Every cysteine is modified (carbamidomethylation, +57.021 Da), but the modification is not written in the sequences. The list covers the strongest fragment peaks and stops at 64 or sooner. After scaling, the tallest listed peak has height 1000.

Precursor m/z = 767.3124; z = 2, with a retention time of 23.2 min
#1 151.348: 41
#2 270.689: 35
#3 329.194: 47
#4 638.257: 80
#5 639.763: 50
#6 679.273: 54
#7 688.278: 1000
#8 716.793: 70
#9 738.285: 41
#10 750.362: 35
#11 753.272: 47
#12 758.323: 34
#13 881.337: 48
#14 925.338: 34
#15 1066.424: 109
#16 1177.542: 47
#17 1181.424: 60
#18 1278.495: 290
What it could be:
#1 TGPPDGQQDSECSR (confidence 0.99)
Elemental formula: C58H92N20O27S | Calculated monoisotopic mass: 1532.6161 Da | Error: -3.8 ppm | Explained intensity: 84% | Bond coverage: 7 of 13 | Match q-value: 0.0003 | Precursor neutral mass: 1532.610 Da
Fragment ions: 638.257 is y5+; 639.763 is y11++; 679.273 is y12-H2O++; 688.278 is y12++; 716.793 is y13++; 753.272 is y6+; 758.323 is precursor-H2O++; 881.337 is y7+; 1066.424 is y9+; 1278.495 is y11+

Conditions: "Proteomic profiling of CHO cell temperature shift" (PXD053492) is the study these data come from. The biological material was derived from Cricetulus griseus. The sample: strain: CHO-K1 (monoclonal antibody producing); material: cells; medium: SFM-II; treatment: temperature shift to 31 °C. Proteins were proteolysed with trypsin. Fragmentation: HCD; instrument: Orbitrap Eclipse.